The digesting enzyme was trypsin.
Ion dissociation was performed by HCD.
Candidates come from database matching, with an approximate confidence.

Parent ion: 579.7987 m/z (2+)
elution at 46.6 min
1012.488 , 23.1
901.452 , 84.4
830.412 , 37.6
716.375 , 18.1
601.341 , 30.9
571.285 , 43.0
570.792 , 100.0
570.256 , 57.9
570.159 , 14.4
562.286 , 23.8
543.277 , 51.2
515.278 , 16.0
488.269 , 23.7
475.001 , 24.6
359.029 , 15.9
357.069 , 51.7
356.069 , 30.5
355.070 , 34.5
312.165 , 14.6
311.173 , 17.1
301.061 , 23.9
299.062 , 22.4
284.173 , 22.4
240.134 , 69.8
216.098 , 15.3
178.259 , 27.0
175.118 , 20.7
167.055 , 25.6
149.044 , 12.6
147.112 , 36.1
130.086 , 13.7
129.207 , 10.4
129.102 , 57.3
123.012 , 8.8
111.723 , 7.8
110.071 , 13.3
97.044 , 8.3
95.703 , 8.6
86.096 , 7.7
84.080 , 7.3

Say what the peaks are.
147.11 y1+ +K
284.17 y2+ +H
488.27 y4+ +GF
601.34 y5+ +I
716.38 y6+ +D
830.41 y7+ +N
901.45 y8+ +A
515.28 y9++ +K
1012.49 b9+
129.10 y1-H2O+
130.09 y1-NH3+
240.13 b2-H2O+
311.17 b3-H2O+
570.79 p-H2O++
571.29 p-NH3++
84.08 imm(K-NH3)
86.10 imm(L/I)
110.07 imm(H)

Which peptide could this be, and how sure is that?
EKANDIGFHK
Posterior probability: 0.99

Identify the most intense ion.
m/z 570.792, ion p-H2O++, the whole peptide after loss of water.